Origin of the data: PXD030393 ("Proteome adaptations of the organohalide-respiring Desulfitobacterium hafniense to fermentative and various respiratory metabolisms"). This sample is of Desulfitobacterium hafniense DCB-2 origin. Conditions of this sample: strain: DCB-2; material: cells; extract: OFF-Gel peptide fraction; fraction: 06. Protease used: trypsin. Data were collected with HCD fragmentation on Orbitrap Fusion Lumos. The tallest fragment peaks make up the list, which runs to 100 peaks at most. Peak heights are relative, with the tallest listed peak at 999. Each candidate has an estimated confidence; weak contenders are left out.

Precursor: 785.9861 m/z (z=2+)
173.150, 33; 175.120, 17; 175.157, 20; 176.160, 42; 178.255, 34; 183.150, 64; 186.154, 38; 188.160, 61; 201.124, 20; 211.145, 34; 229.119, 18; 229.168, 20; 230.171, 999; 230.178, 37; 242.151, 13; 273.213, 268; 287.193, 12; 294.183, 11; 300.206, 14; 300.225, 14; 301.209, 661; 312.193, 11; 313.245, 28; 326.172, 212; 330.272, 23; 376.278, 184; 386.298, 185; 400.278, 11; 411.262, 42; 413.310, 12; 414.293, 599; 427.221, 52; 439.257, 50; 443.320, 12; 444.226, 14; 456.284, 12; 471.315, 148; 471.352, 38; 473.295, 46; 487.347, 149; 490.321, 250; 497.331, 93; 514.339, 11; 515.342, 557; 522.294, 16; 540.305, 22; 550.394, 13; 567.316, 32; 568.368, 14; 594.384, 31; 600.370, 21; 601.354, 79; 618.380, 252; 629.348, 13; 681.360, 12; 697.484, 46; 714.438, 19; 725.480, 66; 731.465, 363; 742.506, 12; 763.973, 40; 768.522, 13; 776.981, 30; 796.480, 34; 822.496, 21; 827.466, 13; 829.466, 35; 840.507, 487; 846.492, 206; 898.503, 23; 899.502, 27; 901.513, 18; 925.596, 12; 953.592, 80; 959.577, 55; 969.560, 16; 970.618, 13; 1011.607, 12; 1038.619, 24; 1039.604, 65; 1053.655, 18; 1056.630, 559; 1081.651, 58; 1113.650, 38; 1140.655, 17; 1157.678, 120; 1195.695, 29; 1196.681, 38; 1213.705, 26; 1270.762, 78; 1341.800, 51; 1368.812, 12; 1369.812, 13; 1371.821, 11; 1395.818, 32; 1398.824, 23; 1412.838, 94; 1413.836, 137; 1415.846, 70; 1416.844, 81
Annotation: 376.278 y1; 490.321 y2; 618.380 y3; 731.465 y4; 846.492 y5; 959.577 y6; 1056.630 y7; 1157.678 y8; 1270.762 y9; 301.209 b1; 414.293 b2; 515.342 b3; 725.480 b5; 840.507 b6; 953.592 b7; 1081.651 b8; 1195.695 b9; 473.295 y2-NH3; 600.370 y3-H2O; 601.354 y3-NH3; 714.438 y4-NH3; 829.466 y5-NH3; 1038.619 y7-H2O; 1039.604 y7-NH3; 1140.655 y8-NH3; 497.331 b3-H2O; 594.384 b4-H2O; 822.496 b6-H2O; 273.213 a1; 386.298 a2; 487.347 a3; 697.484 a5; 925.596 a7; 1053.655 a8; 776.981 parent-H2O(2+); 183.150 internal PI-CO; 201.124 internal ID-CO; 211.145 internal PI; 229.119 internal ID; 242.151 internal IQ; 294.183 internal LTP-H2O; 312.193 internal LTP; 326.172 internal PID; 427.221 internal TPID; 439.257 internal PIDI; 567.316 internal PIDIQ; 681.360 internal PIDIQN; 230.171 intact tag
What it could be:
#1 [TMT6plex]-ALTPIDIQNK[TMT6plex] | 99%
Molecular formula: C65[13C]8H125N15[15N]2O20
Precursor mass error: +5.1 ppm
Bonds covered: 9 of 9
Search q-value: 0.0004
Protein: DivIVA family protein (Dhaf_4043, B8FT37)
Neutral mass: 1569.958 Da